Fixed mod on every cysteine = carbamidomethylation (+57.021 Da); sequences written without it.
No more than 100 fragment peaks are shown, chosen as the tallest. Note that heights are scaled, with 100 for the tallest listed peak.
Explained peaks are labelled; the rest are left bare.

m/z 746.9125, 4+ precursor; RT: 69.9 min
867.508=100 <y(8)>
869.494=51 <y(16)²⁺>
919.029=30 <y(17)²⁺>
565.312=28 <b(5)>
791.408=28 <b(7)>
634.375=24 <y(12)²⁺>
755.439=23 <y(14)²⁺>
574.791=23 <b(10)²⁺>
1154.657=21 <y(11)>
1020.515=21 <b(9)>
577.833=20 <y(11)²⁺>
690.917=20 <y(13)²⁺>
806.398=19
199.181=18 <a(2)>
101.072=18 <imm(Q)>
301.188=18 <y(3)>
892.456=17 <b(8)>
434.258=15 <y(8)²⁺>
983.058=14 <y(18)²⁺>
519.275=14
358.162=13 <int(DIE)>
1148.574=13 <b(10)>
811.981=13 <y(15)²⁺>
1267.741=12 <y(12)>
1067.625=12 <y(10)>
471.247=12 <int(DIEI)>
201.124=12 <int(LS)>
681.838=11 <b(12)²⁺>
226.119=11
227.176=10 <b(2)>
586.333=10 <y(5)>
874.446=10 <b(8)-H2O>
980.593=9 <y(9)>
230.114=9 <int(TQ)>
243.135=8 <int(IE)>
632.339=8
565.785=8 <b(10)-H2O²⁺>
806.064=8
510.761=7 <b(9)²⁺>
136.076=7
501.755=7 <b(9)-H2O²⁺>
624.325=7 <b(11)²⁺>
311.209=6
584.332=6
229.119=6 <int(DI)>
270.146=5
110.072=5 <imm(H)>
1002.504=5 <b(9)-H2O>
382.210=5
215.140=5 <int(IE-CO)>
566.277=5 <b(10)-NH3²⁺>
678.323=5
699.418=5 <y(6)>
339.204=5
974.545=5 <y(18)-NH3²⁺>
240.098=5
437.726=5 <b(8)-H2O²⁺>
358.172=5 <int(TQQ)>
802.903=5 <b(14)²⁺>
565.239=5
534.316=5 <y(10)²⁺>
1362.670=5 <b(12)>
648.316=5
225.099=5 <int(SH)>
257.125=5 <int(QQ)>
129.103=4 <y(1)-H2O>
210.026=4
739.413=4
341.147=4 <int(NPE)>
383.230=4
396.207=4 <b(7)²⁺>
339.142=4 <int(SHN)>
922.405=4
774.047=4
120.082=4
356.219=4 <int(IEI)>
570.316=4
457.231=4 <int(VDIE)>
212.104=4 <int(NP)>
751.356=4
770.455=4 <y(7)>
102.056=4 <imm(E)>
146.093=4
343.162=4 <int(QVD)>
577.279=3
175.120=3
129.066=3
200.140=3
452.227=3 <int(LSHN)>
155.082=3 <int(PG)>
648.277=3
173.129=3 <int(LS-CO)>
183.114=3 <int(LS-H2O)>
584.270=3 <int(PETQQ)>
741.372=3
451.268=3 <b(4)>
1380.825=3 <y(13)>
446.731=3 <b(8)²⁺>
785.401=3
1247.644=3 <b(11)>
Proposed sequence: ILSHNPETQQVDIEILSSLPALREPGK (secure)
PTMs: none | Chemical formula: C131H218N36O43 | Intensity explained: 82% | Protein match: Coilin (COIL, P38432) | Protein positions: 500-526 | Species: Homo sapiens | Observed mass: 2983.621 Da

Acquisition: Biological source: Homo sapiens. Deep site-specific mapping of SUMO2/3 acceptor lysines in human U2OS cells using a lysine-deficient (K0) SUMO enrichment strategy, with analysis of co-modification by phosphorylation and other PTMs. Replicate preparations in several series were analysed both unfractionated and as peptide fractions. The sample: strain: U2OS; material: cells; method: Q Exactive HF; fraction: F2. Proteins were subjected to digestion with trypsin. Frag. method: HCD.